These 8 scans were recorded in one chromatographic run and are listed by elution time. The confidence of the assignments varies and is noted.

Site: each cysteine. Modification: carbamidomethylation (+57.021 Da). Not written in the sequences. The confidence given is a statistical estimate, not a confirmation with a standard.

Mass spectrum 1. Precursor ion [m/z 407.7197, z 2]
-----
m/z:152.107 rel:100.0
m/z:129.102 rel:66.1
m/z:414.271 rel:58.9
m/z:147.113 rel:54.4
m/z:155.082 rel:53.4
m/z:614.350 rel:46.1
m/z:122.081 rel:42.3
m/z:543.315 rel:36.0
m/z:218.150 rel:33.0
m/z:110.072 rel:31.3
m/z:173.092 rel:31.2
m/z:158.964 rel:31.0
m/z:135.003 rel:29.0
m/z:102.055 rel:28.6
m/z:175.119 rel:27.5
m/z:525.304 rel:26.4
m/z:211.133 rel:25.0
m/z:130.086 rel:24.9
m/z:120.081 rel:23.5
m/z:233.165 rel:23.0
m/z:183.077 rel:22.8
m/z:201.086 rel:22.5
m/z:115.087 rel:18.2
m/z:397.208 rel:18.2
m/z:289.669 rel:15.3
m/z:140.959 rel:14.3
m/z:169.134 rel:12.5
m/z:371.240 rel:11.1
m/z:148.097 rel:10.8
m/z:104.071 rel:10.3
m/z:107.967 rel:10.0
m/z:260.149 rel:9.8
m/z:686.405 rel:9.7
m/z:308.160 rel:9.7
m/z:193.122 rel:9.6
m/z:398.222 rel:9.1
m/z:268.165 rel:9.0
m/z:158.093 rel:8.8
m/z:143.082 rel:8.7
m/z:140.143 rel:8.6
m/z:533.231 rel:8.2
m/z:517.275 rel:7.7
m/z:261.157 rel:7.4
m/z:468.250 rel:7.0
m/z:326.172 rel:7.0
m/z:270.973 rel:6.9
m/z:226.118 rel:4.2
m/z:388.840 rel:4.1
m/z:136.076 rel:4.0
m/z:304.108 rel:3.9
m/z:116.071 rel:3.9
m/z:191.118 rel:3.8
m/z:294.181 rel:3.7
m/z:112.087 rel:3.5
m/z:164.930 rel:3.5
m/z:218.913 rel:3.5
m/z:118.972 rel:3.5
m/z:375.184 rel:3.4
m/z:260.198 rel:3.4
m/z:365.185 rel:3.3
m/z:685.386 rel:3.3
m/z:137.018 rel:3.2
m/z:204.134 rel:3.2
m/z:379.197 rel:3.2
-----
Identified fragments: 102.055 = a1, 129.102 = y1-H2O, 130.086 = y1-NH3, 147.113 = y1, 173.092 = a2, 183.077 = b2-H2O, 201.086 = b2, 218.150 = y2, 379.197 = internal AEK(cr)-H2O, 397.208 = internal AEK(cr), 414.271 = y3, 525.304 = y4-H2O, 543.315 = y4, 614.350 = y5, 685.386 = y6
Assignment: EAAEK(cr)AK (firm, 98%)
Source protein: Chaperone protein DnaK (dnaK, P0A6Z0) | Precursor neutral mass: 813.425 Da | Residues the ladder does not order: none

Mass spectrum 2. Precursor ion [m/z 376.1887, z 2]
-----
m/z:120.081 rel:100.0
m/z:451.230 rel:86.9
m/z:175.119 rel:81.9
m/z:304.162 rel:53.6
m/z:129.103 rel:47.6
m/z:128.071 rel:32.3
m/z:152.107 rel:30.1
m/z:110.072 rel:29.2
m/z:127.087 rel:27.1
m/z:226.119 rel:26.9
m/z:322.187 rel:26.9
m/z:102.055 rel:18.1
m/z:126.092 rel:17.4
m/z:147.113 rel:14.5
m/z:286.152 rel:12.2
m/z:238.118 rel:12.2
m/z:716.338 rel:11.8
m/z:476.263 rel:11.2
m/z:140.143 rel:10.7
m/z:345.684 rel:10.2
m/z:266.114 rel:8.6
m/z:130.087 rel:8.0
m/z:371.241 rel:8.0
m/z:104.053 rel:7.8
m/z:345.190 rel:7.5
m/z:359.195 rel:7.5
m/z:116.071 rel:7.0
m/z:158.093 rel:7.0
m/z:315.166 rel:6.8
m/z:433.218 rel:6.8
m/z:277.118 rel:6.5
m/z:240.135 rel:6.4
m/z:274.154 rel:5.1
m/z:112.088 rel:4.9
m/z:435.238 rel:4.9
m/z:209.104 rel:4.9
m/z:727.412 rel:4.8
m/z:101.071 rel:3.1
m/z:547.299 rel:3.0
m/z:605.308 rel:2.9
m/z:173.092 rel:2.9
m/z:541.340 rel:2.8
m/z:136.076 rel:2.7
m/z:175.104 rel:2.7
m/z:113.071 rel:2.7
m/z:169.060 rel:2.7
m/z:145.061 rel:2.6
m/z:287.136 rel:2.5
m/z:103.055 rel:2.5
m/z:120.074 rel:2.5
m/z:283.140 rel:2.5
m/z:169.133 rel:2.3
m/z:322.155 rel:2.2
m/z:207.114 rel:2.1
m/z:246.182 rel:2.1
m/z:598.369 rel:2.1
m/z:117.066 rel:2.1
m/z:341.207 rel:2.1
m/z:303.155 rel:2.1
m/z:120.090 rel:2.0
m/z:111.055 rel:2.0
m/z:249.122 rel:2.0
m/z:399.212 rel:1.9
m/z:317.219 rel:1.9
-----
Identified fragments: no assignments
Assignment: unidentified
Precursor neutral mass: 750.363 Da

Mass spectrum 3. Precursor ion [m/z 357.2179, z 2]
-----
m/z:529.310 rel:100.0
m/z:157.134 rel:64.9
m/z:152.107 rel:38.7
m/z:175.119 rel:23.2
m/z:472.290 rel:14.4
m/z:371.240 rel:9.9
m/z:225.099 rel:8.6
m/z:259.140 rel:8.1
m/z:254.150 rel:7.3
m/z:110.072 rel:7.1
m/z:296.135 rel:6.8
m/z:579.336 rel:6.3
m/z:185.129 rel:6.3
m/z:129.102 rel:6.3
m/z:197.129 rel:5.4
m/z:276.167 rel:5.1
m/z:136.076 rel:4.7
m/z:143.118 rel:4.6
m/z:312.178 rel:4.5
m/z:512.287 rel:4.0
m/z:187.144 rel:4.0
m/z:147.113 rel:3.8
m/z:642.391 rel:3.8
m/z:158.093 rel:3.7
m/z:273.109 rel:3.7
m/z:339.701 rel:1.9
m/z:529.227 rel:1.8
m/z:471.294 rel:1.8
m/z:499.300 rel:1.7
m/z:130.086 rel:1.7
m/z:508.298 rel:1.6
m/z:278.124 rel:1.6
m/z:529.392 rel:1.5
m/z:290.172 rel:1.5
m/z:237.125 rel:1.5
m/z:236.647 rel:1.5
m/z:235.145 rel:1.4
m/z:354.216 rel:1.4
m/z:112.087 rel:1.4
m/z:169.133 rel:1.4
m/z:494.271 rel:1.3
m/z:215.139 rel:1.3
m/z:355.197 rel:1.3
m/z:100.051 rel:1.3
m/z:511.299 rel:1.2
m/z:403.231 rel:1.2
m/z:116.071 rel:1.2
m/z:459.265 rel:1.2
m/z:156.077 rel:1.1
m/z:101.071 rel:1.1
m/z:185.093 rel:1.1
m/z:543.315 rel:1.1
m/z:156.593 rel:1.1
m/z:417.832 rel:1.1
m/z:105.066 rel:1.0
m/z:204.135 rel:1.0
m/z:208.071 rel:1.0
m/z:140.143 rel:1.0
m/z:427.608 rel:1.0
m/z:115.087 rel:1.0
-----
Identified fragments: 112.087 = imm R-NH3, 157.134 = a2, 158.093 = y1-NH3, 175.119 = y1, 185.093 = internal SP, 185.129 = b2, 236.647 = y4²⁺, 355.197 = internal LGSP, 472.290 = y4, 511.299 = y5-H2O, 512.287 = y5-NH3, 529.310 = y5, 642.391 = y6
Assignment: ALGSPIR (tentative, 60%)
Precursor neutral mass: 712.421 Da

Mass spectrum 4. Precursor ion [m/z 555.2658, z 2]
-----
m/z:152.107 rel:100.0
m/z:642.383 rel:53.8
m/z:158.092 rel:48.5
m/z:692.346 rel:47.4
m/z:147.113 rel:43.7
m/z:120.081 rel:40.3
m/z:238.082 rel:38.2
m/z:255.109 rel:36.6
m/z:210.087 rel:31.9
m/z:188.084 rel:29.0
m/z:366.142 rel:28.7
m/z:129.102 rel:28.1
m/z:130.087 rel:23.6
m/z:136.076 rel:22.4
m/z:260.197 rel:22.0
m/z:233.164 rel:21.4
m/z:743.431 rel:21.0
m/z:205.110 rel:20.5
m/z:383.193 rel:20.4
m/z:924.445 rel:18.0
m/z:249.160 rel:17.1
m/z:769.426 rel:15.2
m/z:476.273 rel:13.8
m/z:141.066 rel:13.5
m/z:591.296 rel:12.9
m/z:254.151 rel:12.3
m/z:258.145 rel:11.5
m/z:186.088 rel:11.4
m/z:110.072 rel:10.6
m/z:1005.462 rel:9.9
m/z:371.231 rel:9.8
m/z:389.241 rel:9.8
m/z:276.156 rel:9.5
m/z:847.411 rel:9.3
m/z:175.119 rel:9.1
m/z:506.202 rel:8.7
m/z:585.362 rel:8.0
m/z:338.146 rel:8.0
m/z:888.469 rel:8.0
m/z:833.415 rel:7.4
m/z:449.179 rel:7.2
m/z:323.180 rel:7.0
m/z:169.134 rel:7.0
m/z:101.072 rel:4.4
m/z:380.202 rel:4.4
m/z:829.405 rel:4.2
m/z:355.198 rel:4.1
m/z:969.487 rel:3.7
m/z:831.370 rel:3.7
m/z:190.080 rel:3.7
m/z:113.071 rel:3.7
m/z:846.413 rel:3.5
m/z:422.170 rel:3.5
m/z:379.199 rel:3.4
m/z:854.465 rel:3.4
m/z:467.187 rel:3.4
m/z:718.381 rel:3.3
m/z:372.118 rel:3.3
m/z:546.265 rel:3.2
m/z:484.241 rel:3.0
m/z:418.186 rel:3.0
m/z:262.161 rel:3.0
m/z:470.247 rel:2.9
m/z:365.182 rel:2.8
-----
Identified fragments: no assignments
Assignment: none found
Precursor neutral mass: 1108.517 Da

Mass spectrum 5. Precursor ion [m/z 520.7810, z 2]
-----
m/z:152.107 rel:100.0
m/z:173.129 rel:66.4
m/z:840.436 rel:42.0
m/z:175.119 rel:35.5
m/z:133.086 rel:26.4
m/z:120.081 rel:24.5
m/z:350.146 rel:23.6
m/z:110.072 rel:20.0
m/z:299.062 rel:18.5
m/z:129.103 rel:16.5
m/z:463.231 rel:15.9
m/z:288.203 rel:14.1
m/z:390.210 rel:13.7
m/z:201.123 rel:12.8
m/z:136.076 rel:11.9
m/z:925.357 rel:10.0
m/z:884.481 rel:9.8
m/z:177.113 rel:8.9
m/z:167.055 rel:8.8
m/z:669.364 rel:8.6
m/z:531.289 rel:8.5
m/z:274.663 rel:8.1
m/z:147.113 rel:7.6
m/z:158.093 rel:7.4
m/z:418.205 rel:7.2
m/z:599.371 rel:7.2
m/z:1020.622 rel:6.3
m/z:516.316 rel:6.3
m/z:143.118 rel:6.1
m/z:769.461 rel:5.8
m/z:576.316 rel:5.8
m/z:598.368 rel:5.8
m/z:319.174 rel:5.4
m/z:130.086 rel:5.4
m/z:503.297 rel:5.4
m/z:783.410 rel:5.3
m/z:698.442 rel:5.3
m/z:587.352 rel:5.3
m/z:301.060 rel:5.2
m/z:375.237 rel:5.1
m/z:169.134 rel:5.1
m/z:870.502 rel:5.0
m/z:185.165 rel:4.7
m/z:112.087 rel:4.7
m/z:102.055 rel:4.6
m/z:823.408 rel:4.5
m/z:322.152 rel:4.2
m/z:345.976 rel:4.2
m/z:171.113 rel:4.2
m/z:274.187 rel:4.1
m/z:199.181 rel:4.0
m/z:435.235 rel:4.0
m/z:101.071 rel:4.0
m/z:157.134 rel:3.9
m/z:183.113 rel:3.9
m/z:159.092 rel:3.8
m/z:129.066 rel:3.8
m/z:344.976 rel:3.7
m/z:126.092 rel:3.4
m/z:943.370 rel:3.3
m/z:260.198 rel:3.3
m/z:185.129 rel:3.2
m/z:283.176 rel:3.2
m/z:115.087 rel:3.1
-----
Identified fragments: 112.087 = imm R-NH3, 120.081 = imm F, 158.093 = y1-NH3, 173.129 = a2, 175.119 = y1, 183.113 = b2-H2O, 201.123 = b2, 274.187 = y2, 375.237 = y3, 669.364 = y5, 783.410 = y6, 823.408 = y7-NH3, 840.436 = y7
Assignment: SLGNFFTVR (good, 90%)
Source protein: Cysteine--tRNA ligase (cysS, Q8XCT9) | Precursor neutral mass: 1039.547 Da | Residues the ladder does not order: S1-L2

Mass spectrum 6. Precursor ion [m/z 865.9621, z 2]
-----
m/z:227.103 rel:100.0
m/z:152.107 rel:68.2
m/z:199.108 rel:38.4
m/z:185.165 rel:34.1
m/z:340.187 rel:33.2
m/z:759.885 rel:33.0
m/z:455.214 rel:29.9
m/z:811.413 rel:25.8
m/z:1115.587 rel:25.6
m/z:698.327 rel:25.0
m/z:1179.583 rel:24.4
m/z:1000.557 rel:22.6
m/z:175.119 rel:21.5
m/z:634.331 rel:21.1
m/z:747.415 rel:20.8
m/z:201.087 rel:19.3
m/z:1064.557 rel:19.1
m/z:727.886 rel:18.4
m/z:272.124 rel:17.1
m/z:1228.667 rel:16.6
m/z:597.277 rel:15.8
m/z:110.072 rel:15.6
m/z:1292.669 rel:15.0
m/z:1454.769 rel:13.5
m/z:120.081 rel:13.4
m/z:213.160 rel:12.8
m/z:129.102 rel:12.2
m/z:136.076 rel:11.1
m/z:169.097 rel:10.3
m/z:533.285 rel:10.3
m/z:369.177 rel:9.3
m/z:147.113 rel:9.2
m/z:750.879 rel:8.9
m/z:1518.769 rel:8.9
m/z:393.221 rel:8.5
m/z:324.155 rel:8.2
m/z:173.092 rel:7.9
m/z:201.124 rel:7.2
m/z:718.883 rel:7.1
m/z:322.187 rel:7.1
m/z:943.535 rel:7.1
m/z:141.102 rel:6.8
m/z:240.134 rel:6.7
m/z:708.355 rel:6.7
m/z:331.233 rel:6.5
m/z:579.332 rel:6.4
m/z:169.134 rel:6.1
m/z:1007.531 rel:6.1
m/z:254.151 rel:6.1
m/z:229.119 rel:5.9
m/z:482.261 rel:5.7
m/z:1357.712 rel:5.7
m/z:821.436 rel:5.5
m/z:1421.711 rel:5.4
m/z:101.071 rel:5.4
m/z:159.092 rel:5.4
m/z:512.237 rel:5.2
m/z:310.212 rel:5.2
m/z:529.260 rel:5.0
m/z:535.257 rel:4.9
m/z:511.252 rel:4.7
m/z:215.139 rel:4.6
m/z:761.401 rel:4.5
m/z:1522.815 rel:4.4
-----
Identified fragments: no assignments
Assignment: no confident match
Precursor neutral mass: 1729.910 Da

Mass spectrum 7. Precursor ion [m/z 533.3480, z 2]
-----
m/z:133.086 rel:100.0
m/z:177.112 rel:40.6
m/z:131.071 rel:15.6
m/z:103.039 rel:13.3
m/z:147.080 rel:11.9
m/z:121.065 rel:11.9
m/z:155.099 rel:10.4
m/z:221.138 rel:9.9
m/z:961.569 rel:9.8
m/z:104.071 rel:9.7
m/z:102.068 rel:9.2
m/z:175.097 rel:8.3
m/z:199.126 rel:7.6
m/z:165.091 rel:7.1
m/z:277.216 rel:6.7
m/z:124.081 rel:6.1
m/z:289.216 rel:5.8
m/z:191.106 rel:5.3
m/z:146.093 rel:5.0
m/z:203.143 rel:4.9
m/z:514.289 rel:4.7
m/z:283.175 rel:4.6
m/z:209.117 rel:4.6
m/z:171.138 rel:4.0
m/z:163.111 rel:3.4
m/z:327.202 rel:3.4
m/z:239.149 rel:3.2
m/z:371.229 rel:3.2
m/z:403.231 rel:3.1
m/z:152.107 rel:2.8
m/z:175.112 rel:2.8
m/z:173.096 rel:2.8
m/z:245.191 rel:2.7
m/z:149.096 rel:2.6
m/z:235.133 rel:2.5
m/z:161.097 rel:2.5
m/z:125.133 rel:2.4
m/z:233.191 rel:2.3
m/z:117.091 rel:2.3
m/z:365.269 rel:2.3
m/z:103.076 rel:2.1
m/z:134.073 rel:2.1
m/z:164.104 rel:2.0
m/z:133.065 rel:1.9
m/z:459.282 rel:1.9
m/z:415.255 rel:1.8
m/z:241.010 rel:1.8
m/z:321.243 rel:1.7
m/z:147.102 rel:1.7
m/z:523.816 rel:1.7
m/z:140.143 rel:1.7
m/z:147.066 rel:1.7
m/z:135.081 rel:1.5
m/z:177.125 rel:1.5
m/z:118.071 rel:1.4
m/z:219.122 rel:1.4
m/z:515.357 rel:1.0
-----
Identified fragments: no assignments
Assignment: no reliable match
Precursor neutral mass: 1064.681 Da

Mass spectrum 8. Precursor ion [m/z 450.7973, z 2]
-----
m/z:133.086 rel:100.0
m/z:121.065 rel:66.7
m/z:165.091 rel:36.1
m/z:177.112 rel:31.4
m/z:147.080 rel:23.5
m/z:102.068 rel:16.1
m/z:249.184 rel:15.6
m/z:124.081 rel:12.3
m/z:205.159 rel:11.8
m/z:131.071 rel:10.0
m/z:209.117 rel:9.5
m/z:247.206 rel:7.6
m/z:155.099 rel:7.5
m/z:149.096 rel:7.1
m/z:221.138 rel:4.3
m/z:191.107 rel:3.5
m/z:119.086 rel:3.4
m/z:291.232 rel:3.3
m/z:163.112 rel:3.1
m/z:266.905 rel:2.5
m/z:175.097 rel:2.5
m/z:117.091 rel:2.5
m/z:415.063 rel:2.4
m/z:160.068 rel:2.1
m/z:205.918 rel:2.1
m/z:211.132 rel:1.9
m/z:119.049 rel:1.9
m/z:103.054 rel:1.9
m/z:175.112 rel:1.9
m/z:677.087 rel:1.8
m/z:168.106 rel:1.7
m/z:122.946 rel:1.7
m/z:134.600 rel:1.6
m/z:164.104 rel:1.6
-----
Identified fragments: no assignments
Assignment: not identified
Precursor neutral mass: 899.580 Da

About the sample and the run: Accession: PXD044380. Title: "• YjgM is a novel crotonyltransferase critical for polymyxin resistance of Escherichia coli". Sample: Escherichia coli. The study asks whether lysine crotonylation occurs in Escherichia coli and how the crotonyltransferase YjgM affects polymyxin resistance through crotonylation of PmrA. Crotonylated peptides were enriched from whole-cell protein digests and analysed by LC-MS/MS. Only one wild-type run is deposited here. The sample: material: whole-cell protein; genotype: wild type; extract: crotonyl-lysine peptide enrichment. The digestion used trypsin. MS/MS on Q Exactive, fragmentation by HCD.